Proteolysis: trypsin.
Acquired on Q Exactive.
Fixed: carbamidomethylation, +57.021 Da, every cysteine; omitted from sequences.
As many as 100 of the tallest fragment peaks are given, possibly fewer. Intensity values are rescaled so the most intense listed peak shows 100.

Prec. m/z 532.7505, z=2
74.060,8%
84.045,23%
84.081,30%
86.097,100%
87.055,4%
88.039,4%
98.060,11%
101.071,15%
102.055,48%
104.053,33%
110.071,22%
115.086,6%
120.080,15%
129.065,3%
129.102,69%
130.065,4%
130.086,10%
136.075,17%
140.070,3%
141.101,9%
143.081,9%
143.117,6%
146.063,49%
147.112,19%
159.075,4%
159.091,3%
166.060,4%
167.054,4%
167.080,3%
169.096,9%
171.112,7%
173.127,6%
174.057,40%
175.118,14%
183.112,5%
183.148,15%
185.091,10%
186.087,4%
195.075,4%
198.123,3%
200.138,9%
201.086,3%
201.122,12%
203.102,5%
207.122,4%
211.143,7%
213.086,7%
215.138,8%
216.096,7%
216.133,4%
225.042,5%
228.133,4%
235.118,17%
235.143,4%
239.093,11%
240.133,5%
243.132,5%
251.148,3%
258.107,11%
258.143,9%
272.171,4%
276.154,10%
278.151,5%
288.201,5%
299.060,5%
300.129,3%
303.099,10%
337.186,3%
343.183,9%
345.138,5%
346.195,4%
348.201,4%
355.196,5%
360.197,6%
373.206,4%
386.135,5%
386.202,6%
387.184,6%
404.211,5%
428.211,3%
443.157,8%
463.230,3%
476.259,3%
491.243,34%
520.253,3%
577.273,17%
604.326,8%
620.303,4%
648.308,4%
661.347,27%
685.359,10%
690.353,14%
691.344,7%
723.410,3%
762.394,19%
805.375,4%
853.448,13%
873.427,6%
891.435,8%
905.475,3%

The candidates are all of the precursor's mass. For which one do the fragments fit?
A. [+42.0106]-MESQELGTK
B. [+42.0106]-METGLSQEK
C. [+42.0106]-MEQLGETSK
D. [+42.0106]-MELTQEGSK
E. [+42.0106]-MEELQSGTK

Which one? B, [+42.0106]-METGLSQEK.

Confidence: 0.99
Interpreted peaks: immonium T at 74.06, immonium E-H2O at 84.05, immonium K-NH3 at 84.08, immonium L/I at 86.10, immonium Q at 101.07, immonium E at 102.06, immonium M at 104.05, y1-H2O at 129.10, y1-NH3 at 130.09, a1 at 146.06, y1 at 147.11, b1 at 174.06, y2-H2O at 258.14, y2 at 276.15, b2 at 303.10, int. SQE at 345.14, b3-H2O at 386.14, y3-H2O at 386.20, y3-NH3 at 387.18, y3 at 404.21, b4-H2O at 443.16, y4 at 491.24, y5 at 604.33, y6 at 661.35, y7 at 762.39, y8-H2O at 873.43, y8 at 891.44